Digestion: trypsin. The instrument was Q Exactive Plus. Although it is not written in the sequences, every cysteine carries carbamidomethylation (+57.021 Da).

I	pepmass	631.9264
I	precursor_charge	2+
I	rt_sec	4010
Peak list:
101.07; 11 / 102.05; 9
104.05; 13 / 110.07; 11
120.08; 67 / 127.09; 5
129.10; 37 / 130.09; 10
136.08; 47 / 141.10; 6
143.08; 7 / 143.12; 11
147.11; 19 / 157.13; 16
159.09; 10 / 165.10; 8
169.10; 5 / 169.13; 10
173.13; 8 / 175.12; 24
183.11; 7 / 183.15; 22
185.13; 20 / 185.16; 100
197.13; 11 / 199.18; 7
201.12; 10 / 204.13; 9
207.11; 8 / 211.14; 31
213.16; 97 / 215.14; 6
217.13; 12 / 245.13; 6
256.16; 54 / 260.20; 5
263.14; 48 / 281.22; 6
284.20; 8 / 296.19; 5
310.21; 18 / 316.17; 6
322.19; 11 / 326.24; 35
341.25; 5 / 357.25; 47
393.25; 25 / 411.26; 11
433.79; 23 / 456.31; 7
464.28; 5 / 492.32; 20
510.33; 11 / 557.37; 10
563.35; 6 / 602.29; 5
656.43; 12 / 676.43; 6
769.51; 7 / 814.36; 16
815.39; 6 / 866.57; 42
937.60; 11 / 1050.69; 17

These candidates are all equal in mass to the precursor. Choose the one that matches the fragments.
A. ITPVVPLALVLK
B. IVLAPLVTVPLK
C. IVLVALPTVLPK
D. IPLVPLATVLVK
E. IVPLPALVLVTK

B = IVLAPLVTVPLK.

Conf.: very high
Peak identities: 185.16 -> a2, 213.16 -> b2, 357.25 -> y3, 866.57 -> y8, 129.10 -> y1-H2O, 326.24 -> b3, 433.79 -> y8^2, 147.11 -> y1, 310.21 -> int(PLV), 1050.69 -> y10, 656.43 -> y6, 411.26 -> int(PLVT), 937.60 -> y9, 510.33 -> int(PLVTV), 557.37 -> y5, 130.09 -> y1-NH3, 284.20 -> int(VLA), 456.31 -> y4, 769.51 -> y7, 260.20 -> y2